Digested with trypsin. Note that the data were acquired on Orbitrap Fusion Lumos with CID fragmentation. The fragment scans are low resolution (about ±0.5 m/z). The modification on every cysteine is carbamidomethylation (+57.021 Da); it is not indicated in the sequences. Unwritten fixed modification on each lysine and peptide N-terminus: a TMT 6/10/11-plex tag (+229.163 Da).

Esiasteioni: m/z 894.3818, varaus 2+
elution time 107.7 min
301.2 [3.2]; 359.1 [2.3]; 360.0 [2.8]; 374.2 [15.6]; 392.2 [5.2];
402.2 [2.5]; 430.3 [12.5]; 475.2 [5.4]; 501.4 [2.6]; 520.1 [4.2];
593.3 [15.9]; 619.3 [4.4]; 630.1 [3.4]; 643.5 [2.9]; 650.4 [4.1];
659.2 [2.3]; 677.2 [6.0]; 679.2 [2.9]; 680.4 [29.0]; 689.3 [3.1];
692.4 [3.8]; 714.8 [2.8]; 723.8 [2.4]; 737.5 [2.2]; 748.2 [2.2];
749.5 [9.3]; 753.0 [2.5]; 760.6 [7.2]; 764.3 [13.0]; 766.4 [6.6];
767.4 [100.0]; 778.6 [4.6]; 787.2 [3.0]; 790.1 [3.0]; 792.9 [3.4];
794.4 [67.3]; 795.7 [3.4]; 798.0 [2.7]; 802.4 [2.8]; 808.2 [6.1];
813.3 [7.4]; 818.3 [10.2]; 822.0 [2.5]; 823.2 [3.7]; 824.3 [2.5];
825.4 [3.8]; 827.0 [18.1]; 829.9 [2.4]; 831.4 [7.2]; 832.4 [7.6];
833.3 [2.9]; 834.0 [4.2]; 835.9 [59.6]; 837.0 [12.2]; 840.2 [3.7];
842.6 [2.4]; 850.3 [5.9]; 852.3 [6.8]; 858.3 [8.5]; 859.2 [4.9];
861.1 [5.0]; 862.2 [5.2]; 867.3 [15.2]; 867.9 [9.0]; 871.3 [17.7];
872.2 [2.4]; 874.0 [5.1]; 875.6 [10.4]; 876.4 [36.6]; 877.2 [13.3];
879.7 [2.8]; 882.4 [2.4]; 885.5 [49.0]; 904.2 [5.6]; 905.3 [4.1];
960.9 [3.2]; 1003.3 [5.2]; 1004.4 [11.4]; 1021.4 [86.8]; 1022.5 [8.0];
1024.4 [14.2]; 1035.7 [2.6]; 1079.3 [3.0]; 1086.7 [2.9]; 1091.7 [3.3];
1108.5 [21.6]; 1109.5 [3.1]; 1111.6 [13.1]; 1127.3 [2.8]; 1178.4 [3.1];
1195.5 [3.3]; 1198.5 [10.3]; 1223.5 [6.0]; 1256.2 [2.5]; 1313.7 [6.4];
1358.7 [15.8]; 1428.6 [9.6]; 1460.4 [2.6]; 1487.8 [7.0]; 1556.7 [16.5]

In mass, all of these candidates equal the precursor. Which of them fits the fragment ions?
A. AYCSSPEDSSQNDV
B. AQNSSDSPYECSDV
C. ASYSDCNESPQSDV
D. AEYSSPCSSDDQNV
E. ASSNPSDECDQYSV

Answer D: AEYSSPCSSDDQNV. b and y ions that find a matching peak: 7 for A, 4 for B, 5 for C, 20 for D and 4 for E.

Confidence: firm, 99%
Matched peaks: 301.2: b1, 430.3: b2, 475.2: y4, 593.3: b3, 659.2: y6-H2O, 680.4: b4, 749.5: b5-H2O, 764.3: y7, 767.4: b5, 885.5: prec-H2O^2, 1004.4: y9-NH3, 1021.4: y9, 1022.5: y9 isotope, 1024.4: b7, 1108.5: y10, 1109.5: y10 isotope, 1111.6: b8, 1195.5: y11, 1198.5: b9, 1313.7: b10, 1358.7: y12, 1428.6: b11, 1556.7: b12